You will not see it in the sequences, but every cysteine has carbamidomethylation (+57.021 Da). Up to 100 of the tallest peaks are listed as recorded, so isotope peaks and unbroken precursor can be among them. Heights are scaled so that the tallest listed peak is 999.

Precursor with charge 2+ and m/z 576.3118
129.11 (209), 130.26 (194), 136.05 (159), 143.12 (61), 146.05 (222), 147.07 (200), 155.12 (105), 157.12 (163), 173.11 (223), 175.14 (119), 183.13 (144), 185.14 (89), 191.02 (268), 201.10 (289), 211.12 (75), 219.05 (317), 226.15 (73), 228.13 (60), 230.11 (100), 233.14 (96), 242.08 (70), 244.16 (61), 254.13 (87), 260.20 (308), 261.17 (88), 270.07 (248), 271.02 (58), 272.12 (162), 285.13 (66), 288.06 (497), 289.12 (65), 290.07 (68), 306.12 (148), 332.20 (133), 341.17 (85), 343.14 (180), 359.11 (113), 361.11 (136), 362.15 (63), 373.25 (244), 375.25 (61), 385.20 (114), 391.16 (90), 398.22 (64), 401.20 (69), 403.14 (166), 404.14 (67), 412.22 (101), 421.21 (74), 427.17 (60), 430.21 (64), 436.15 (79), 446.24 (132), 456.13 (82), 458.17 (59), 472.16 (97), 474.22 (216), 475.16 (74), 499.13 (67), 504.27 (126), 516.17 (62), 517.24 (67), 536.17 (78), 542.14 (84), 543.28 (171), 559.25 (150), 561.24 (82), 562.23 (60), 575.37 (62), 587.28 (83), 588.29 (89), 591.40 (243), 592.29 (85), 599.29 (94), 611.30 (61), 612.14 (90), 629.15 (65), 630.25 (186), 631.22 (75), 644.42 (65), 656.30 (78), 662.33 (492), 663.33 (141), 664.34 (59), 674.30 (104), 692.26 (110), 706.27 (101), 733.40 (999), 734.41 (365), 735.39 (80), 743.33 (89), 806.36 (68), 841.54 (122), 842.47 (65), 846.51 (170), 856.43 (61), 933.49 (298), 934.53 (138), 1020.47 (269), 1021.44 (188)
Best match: MSSLAASMILK (0.99)
PTMs: none
Chemical formula: C49H90N12O15S2
Mass error: +0.0 ppm
Explained intensity: 50%
Backbone bonds with an ion: 10 of 10
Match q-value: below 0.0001
Observed mass: 1150.609 Da
Peak labels:
129.11 y1-H2O
147.07 y1
191.02 a2
201.10 b2-H2O
219.05 b2
242.08 y2-H2O
260.20 y2
288.06 b3-H2O
306.12 b3
373.25 y3
391.16 a4
401.20 b4-H2O
472.16 b5-H2O
504.27 y4
543.28 b6-H2O
561.24 b6
591.40 y5
592.29 y5 M+1
630.25 b7-H2O
631.22 b7-H2O M+1
644.42 y6-H2O
662.33 y6
663.33 y6 M+1
733.40 y7
734.41 y7 M+1
846.51 y8
933.49 y9
934.53 y9 M+1
1020.47 y10
1021.44 y10 M+1

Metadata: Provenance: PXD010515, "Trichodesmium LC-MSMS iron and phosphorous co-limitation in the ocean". Biological source: Trichodesmium erythraeum IMS101. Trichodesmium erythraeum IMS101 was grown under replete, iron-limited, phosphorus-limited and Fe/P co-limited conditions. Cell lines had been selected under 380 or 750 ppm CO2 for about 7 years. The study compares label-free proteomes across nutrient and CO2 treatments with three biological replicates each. The sample: strain: IMS101. Proteins were proteolysed with trypsin. What were the spectra measured on? Orbitrap Fusion. Expect fragment mass errors of up to 0.5 m/z.